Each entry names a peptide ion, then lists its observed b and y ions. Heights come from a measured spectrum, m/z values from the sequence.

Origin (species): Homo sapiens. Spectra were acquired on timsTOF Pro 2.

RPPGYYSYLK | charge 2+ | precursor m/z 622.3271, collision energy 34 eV
mz:510.292 RelativeIntensity:89 ion:y4, mz:571.299 RelativeIntensity:71 ion:b5, mz:734.362 RelativeIntensity:76 ion:b6, mz:821.394 RelativeIntensity:87 ion:b7, mz:893.440 RelativeIntensity:68 ion:y7, mz:984.457 RelativeIntensity:41 ion:b8,
mz:1087.546 RelativeIntensity:94 ion:y9, mz:1097.542 RelativeIntensity:100 ion:b9

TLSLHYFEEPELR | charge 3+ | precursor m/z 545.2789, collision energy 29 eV
mz:288.203 RelativeIntensity:81 ion:y2, mz:417.246 RelativeIntensity:37 ion:y3, mz:514.298 RelativeIntensity:36 ion:y4, mz:552.314 RelativeIntensity:37 ion:b5, mz:610.291 RelativeIntensity:75 ion:y9++, mz:643.341 RelativeIntensity:61 ion:y5,
mz:666.833 RelativeIntensity:78 ion:y10++, mz:710.349 RelativeIntensity:100 ion:y11++, mz:766.891 RelativeIntensity:69 ion:y12++, mz:772.384 RelativeIntensity:59 ion:y6, mz:862.446 RelativeIntensity:60 ion:b7, mz:919.452 RelativeIntensity:49 ion:y7,
mz:991.488 RelativeIntensity:49 ion:b8, mz:1082.515 RelativeIntensity:37 ion:y8, mz:1120.531 RelativeIntensity:46 ion:b9

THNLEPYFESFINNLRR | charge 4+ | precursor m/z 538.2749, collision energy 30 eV
mz:466.241 RelativeIntensity:46 ion:b4, mz:510.291 RelativeIntensity:60 ion:y8++, mz:574.812 RelativeIntensity:44 ion:y9++, mz:595.283 RelativeIntensity:38 ion:b5, mz:648.346 RelativeIntensity:100 ion:y10++, mz:672.390 RelativeIntensity:31 ion:y5

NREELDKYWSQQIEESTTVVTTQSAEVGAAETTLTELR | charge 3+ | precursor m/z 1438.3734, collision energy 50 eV
mz:732.425 RelativeIntensity:34 ion:y6, mz:757.348 RelativeIntensity:62 ion:b6, mz:885.442 RelativeIntensity:37 ion:b7, mz:974.955 RelativeIntensity:100 ion:b15++, mz:1033.552 RelativeIntensity:19 ion:y9, mz:1104.589 RelativeIntensity:88 ion:y10,
mz:1169.053 RelativeIntensity:36 ion:b19++, mz:1234.585 RelativeIntensity:55 ion:b9, mz:1432.722 RelativeIntensity:81 ion:y27++, mz:1547.791 RelativeIntensity:38 ion:y15

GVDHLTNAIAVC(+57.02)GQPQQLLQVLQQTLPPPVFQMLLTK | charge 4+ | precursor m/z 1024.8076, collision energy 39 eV
mz:409.183 RelativeIntensity:45 ion:b4, mz:496.762 RelativeIntensity:100 ion:b10++, mz:605.369 RelativeIntensity:42 ion:y5, mz:626.311 RelativeIntensity:61 ion:b12++, mz:635.865 RelativeIntensity:64 ion:y11++, mz:806.960 RelativeIntensity:55 ion:y14++,
mz:808.395 RelativeIntensity:60 ion:b8, mz:831.407 RelativeIntensity:75 ion:b16++, mz:921.479 RelativeIntensity:40 ion:b9, mz:992.516 RelativeIntensity:48 ion:b10, mz:1091.584 RelativeIntensity:53 ion:b11, mz:1122.084 RelativeIntensity:39 ion:b21++,
mz:1173.670 RelativeIntensity:38 ion:y10, mz:1178.626 RelativeIntensity:72 ion:b22++, mz:1242.655 RelativeIntensity:37 ion:b23++, mz:1270.723 RelativeIntensity:79 ion:y11, mz:1330.764 RelativeIntensity:62 ion:y23++, mz:1413.750 RelativeIntensity:58 ion:b26++,
mz:1436.695 RelativeIntensity:55 ion:b14

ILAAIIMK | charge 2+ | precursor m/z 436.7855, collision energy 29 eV
mz:227.175 RelativeIntensity:17 ion:b2, mz:278.153 RelativeIntensity:23 ion:y2, mz:298.213 RelativeIntensity:29 ion:b3, mz:369.250 RelativeIntensity:74 ion:b4, mz:391.237 RelativeIntensity:31 ion:y3, mz:482.334 RelativeIntensity:32 ion:b5,
mz:504.321 RelativeIntensity:18 ion:y4, mz:575.359 RelativeIntensity:41 ion:y5, mz:646.396 RelativeIntensity:100 ion:y6, mz:759.480 RelativeIntensity:44 ion:y7